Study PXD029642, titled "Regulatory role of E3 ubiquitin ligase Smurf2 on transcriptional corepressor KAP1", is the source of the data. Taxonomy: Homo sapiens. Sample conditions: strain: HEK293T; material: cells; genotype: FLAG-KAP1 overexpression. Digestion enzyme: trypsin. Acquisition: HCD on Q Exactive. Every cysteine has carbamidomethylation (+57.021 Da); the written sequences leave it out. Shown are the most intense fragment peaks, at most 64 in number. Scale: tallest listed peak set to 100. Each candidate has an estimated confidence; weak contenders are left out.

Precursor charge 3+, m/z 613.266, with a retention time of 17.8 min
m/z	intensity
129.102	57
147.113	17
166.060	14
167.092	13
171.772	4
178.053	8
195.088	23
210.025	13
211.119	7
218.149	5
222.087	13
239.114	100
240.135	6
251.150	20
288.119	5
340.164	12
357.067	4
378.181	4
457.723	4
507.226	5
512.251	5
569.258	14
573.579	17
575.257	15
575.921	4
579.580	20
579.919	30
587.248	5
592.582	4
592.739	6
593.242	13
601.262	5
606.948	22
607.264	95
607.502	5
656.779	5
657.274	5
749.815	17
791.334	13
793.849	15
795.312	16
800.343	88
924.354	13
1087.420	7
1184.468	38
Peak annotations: y1 +K = 147.113, y2 +A = 218.149, y3 +C = 378.181, y4 +E = 507.226, y6 +CQ = 795.312, y7 +E = 924.354, y8 +Y = 1087.420, y9 +P = 1184.468, y9(2+) = 592.739, y10(2+) +K = 656.779, y12(2+) +GE = 749.815, y13(2+) +T = 800.343, y14(3+) +H = 579.580, b2 +TH = 239.114, b3 +T = 340.164, b8(2+) = 457.723, y1-H2O = 129.102, y13-H2O(2+) = 791.334, b11-H2O(2+) = 657.274, a2 = 211.119, precursor-H2O(3+) = 607.264, int(TGE) = 288.119, y14(3+) isotope = 579.919
Peptide candidates:
1. THTGEKPYECQECAK, probability 0.99
Formula: C75H116N22O28S2 | Monoisotopic mass: 1836.7771 Da | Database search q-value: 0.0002 | Precursor neutral mass: 1836.776 Da